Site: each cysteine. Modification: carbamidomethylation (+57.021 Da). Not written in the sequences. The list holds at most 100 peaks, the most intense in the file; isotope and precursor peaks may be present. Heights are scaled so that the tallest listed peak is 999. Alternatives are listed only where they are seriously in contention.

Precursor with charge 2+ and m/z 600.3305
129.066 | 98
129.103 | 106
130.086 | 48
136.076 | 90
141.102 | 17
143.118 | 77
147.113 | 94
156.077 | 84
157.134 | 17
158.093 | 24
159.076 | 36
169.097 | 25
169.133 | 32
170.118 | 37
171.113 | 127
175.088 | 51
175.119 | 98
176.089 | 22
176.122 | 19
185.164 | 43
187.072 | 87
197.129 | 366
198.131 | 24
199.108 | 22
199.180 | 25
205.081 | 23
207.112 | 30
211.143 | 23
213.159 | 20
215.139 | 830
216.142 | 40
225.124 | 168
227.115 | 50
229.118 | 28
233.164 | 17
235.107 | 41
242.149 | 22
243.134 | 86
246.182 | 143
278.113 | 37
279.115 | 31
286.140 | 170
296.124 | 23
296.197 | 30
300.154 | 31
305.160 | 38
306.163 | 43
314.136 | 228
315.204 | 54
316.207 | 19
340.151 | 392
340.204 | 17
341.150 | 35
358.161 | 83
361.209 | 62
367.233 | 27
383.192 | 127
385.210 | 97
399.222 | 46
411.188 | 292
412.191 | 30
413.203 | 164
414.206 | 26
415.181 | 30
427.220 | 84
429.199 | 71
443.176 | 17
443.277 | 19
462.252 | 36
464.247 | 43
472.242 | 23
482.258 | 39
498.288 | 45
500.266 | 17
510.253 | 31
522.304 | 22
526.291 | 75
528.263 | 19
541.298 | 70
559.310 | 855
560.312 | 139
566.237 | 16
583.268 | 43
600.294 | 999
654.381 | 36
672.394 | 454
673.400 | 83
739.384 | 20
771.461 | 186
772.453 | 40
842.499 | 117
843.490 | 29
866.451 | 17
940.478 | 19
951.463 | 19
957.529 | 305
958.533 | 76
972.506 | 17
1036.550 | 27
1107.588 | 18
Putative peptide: EIDAVLPTDVK 0.99
Neutral mass: 1198.646 Da | Order not shown by the fragments: E1-I2
Ions assigned: 147.11 -> y1; 246.18 -> y2; 361.21 -> y3; 462.25 -> y4; 559.31 -> y5; 672.39 -> y6; 771.46 -> y7; 842.50 -> y8; 957.53 -> y9; 243.13 -> b2; 358.16 -> b3; 429.20 -> b4; 528.26 -> b5; 129.10 -> y1-H2O; 130.09 -> y1-NH3; 541.30 -> y5-H2O; 654.38 -> y6-H2O; 225.12 -> b2-H2O; 340.15 -> b3-H2O; 411.19 -> b4-H2O; 510.25 -> b5-H2O; 215.14 -> a2; 143.12 -> int. AV-CO; 159.08 -> int. DA-CO; 171.11 -> int. AV; 185.16 -> int. VL-CO; 187.07 -> int. DA; 199.11 -> int. PT; 211.14 -> int. LP; 213.16 -> int. VL; 229.12 -> int. ID; 286.14 -> int. DAV; 296.12 -> int. PTD-H2O; 300.15 -> int. IDA; 314.14 -> int. PTD; 399.22 -> int. IDAV; 413.20 -> int. PTDV; 427.22 -> int. LPTD; 216.14 -> a2 isotope; 412.19 -> b4-H2O isotope; 414.21 -> int. PTDV isotope; 560.31 -> y5 isotope; 673.40 -> y6 isotope; 958.53 -> y9 isotope

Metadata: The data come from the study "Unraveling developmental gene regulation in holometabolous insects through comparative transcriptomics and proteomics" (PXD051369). Sample: Bombyx mori. enzyme=trypsin. Instrument and fragmentation method: Orbitrap Exploris 480, HCD.